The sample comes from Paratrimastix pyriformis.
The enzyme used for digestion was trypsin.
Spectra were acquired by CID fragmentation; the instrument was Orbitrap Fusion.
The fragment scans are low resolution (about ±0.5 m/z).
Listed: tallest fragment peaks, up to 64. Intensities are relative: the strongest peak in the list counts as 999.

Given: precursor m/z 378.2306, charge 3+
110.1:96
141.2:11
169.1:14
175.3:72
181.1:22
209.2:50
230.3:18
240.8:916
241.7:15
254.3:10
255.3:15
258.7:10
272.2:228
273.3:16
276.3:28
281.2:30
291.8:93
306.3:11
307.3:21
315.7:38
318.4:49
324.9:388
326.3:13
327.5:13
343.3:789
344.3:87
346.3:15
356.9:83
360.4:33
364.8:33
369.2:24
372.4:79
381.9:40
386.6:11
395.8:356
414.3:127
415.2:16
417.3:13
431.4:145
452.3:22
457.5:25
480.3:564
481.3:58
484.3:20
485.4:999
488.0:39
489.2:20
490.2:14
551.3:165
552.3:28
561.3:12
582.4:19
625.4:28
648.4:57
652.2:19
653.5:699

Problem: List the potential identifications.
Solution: [TMT6plex]-LAAPAHAPR
Match confidence: high

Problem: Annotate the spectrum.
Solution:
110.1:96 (imm H)
141.2:11 (unassigned)
169.1:14 (unassigned)
175.3:72 (y1)
181.1:22 (unassigned)
209.2:50 (unassigned)
230.3:18 (unassigned)
240.8:916 (y4²⁺)
241.7:15 (unassigned)
254.3:10 (unassigned)
255.3:15 (unassigned)
258.7:10 (unassigned)
272.2:228 (y2)
273.3:16 (unassigned)
276.3:28 (y5²⁺)
281.2:30 (unassigned)
291.8:93 (b4²⁺)
306.3:11 (unassigned)
307.3:21 (unassigned)
315.7:38 (unassigned)
318.4:49 (b5-H2O²⁺)
324.9:388 (y6²⁺)
326.3:13 (unassigned)
327.5:13 (unassigned)
343.3:789 (y3 or b1)
344.3:87 (unassigned)
346.3:15 (unassigned)
356.9:83 (unassigned)
360.4:33 (y7²⁺)
364.8:33 (unassigned)
369.2:24 (unassigned)
372.4:79 (unassigned)
381.9:40 (unassigned)
386.6:11 (unassigned)
395.8:356 (y8²⁺ or b6²⁺)
414.3:127 (b2)
415.2:16 (b2 M+1)
417.3:13 (unassigned)
431.4:145 (b7²⁺)
452.3:22 (unassigned)
457.5:25 (a3)
480.3:564 (y4)
481.3:58 (y4 M+1)
484.3:20 (unassigned)
485.4:999 (b3)
488.0:39 (unassigned)
489.2:20 (unassigned)
490.2:14 (unassigned)
551.3:165 (y5)
552.3:28 (y5 M+1)
561.3:12 (unassigned)
582.4:19 (unassigned)
625.4:28 (unassigned)
648.4:57 (y6)
652.2:19 (unassigned)
653.5:699 (b5)

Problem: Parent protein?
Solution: C2HC/C3H-type domain-containing protein (PAPYR_6967, A0ABQ8UDZ6), residues 470 to 478.

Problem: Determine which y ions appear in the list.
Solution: y1, y2, y4, y5, y6 and y7.